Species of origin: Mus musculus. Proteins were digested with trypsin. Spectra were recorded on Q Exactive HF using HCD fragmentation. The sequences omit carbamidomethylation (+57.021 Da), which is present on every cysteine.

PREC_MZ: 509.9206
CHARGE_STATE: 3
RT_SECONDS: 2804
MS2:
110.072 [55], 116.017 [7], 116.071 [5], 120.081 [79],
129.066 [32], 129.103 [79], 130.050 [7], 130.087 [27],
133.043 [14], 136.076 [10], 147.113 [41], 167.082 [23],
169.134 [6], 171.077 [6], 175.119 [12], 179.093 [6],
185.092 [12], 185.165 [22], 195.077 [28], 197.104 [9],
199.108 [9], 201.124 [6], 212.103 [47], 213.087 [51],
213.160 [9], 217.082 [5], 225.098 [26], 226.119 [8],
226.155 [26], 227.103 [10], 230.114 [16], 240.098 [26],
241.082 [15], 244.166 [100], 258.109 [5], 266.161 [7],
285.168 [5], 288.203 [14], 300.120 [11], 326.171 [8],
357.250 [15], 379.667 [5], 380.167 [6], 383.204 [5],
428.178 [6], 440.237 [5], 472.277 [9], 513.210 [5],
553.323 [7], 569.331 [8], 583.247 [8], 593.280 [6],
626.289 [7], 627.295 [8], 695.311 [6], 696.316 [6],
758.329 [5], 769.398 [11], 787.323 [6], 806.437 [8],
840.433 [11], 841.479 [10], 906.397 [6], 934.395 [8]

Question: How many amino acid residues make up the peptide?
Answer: Its length is 13 residues.

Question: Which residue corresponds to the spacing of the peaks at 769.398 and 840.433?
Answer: The gap comes to 71.035. The residue that fits is alanine (A), residue mass 71.037.

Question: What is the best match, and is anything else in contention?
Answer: EQTSELASELQHR
Reliability: confident, 99%
Other possibilities: none found

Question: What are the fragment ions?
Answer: y(1) at 175.119 | y(3) at 440.237 | y(4) at 553.323 | y(6) at 769.398 | y(7) at 840.433 | b(2) at 258.109 | b(2)-H2O at 240.098 | b(2)-NH3 at 241.082 | b(4)-H2O at 428.178 | a(2) at 230.114 | imm(H) at 110.072

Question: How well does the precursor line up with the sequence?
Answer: A theoretical m/z of 509.9181 puts the error at +4.9 ppm.